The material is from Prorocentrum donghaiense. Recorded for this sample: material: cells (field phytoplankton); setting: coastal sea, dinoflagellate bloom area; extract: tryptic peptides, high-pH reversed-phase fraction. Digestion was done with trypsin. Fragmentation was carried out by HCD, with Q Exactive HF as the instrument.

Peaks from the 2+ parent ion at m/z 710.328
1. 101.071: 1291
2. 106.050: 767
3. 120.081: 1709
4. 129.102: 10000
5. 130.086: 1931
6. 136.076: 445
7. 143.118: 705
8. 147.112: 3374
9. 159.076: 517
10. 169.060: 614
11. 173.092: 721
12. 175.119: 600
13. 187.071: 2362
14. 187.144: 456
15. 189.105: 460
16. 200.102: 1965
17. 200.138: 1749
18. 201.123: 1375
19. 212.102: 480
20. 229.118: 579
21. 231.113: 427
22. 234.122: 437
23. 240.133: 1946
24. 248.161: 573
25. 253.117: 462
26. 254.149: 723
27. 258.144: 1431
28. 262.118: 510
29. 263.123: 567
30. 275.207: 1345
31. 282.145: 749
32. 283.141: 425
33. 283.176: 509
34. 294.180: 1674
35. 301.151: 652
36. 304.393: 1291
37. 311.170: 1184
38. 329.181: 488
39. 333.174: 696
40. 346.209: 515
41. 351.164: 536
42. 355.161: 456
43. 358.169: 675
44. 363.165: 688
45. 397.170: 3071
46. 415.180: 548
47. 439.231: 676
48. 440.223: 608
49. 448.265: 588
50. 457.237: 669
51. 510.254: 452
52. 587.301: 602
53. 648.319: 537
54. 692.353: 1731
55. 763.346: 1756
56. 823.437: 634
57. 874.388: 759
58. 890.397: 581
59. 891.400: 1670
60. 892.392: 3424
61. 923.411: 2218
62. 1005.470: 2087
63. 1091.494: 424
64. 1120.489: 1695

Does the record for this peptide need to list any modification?
No, nothing to report.

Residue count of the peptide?
Peptide length = 12 residues.

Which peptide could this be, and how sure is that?
EGLDLEDEDEKK
Assignment confidence: 99%

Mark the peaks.
129.102 is y_1-H2O+ | 892.392 is y_7+ | 147.112 is y_1+ | 397.170 is b_4-H2O+ | 187.071 is b_2+ | 1005.470 is y_8+ | 130.086 is y_1-NH3+ | 763.346 is y_6+ | 1120.489 is y_9+ | 275.207 is y_2+ | 282.145 is b_3-H2O+ | 169.060 is b_2-H2O+ | 415.180 is b_4+ | 648.319 is y_5+ | 159.076 is a_2+ | 510.254 is b_5-H2O+

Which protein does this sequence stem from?
Heat shock protein 90 (Q6TP37, Prorocentrum micans), residues 503 to 514 (other genes whose proteins hold it: 11).

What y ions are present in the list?
y1, y2, y5, y6, y7, y8 and y9.

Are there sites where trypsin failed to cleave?
Cleavage did not occur after K11; the total is 1.

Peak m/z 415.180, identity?
The ion b_4+ gives the peak at m/z 415.180; it corresponds to the first 4 residues (EGLD), charge 1+.